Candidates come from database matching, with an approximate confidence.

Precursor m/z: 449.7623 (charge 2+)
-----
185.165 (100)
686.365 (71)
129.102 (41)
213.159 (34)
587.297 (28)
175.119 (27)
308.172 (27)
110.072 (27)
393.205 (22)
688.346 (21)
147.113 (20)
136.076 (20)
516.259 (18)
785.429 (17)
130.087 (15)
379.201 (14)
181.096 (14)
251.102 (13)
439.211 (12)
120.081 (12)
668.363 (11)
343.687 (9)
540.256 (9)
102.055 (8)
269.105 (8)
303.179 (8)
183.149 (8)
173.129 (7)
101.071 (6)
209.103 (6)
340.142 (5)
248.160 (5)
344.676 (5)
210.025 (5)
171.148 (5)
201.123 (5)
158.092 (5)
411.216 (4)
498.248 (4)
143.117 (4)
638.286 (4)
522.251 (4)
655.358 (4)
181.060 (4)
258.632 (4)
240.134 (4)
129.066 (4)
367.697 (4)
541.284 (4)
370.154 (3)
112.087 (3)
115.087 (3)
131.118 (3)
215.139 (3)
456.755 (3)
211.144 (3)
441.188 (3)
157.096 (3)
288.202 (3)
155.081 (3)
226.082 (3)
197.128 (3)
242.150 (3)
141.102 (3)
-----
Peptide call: LVVAHMTK (confidence 99%)
Modified residues: none
Bond coverage: 7 of 7
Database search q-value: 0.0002
Ions assigned:
185.165 a2
686.365 y6
129.102 y1-H2O
213.159 b2
587.297 y5
308.172 VAH internal
110.072 imm. H
147.113 y1
516.259 y4
785.429 y7
130.087 y1-NH3
379.201 y3
439.211 VAHM internal
343.687 y6²⁺
269.105 HM internal
209.103 AH internal
340.142 AHM internal
248.160 y2
498.248 y4-H2O
258.632 y4²⁺
370.154 HMT internal
441.188 AHMT internal

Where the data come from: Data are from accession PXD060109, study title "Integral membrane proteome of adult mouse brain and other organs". The sample was taken from Mus musculus. Conditions of this sample: genotype: wild type; material: spleen; extract: integral membrane fraction (carbonate-extracted); time: adult. Protein digestion was performed with trypsin.